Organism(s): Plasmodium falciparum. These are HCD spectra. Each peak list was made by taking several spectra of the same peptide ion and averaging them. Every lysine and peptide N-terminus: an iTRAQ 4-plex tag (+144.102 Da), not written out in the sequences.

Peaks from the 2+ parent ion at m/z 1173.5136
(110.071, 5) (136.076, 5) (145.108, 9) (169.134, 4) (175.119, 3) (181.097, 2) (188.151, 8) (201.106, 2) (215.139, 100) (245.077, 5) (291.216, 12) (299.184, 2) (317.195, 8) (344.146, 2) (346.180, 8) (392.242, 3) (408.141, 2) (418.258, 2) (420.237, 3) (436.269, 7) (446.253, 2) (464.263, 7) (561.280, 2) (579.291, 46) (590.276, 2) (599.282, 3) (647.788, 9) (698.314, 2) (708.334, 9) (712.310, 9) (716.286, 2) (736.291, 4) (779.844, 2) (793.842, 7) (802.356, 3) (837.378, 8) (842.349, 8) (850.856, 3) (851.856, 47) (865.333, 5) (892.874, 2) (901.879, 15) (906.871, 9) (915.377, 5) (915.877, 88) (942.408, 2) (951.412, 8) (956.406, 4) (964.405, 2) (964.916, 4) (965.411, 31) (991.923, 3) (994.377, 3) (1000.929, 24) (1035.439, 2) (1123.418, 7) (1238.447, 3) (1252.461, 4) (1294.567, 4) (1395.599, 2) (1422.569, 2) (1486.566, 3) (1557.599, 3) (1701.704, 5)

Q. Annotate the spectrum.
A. y2 at 215.139, y3 at 346.180, b2 at 317.195, b3 at 464.263, b4 at 579.291, b5 at 708.334, b6 at 837.378, b9^2 at 590.276, b10 at 1294.567, b10^2 at 647.788, b11^2 at 712.310, b12^2 at 793.842, b13 at 1701.704, b14^2 at 915.877, b15^2 at 965.411, b16^2 at 1000.929, b2-18 at 299.184, b3-18 at 446.253, b4-18 at 561.280, b13-18^2 at 842.349, b14-18^2 at 906.871, b15-18^2 at 956.406, b16-18^2 at 991.923, a1 at 188.151, a3 at 436.269, internal DE at 245.077, internal DEV at 344.146, internal DEY at 408.141, immonium Y at 136.076, cleaved tag at 145.108

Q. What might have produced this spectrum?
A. ATFDEEEGRDEYDEVAMPV (secure)

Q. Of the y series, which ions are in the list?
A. y2 and y3.